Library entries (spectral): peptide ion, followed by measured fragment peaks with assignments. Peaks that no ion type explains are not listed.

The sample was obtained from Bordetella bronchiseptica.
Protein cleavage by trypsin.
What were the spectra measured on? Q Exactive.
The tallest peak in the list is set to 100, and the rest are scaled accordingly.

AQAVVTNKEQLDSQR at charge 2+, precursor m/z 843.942
• 171.113   17 <int(AV)>
• 175.119   14 <y1>
• 183.077   13 <b2-NH3>
• 200.103   87 <b2>
• 271.139   100 <b3>
• 370.208   26 <b4>
• 390.208   50 <y3>
• 746.380   20 <y6>
• 875.420   32 <y7>
• 1117.558   17 <y9>
• 1317.663   40 <y11>
Est. probability: 99%

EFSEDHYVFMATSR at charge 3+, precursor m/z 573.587
• 102.055   13 <a1>
• 104.053   19 <imm(M)>
• 110.071   32 <imm(H)>
• 112.087   4 <imm(R-NH3)>
• 120.081   100 <imm(F)>
• 136.076   95 <imm(Y)>
• 155.081   13 <int(AT-H2O)>
• 158.092   9 <y1-NH3>
• 173.092   10 <int(AT)>
• 175.119   28 <y1>
• 217.081   5 <int(SE)>
• 225.098   5 <int(DH-CO)>
• 245.124   6 <y2-NH3>
• 249.123   16 <a2>
• 253.092   9 <int(DH)>
• 259.106   7 <b2-H2O>
• 262.150   12 <y2>
• 363.198   12 <y3>
• 416.156   5 <int(DHY)>
• 434.235   32 <y4>
• 469.164   5 <int(SEDH)>
• 565.276   24 <y5>
• 712.343   21 <y6>
• 727.269   14 <b6-H2O>
• 811.411   12 <y7>
• 890.337   11 <b7-H2O>
• 974.470   9 <y8>
• 989.398   12 <b8-H2O>
Est. probability: 99%

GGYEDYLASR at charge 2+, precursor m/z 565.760
• 102.056   4 <imm(E)>
• 112.087   2 <imm(R-NH3)>
• 115.051   2 <b2>
• 136.076   100 <imm(Y)>
• 158.093   6 <y1-NH3>
• 175.119   9 <y1>
• 193.097   6 <int(GY-CO)>
• 221.092   2 <int(GY)>
• 245.125   3 <y2-NH3>
• 251.103   2 <int(DY-CO)>
• 262.151   4 <y2>
• 265.119   4 <int(YE-CO)>
• 278.113   5 <b3>
• 279.099   1 <int(DY)>
• 293.113   4 <int(YE)>
• 316.161   2 <y3-NH3>
• 333.188   10 <y3>
• 392.182   1 <int(DYL)>
• 408.142   3 <int(YED)>
• 446.273   11 <y4>
• 609.336   17 <y5>
• 724.363   21 <y6>
• 835.396   5 <y7-H2O>
• 853.406   14 <y7>
Est. probability: 99%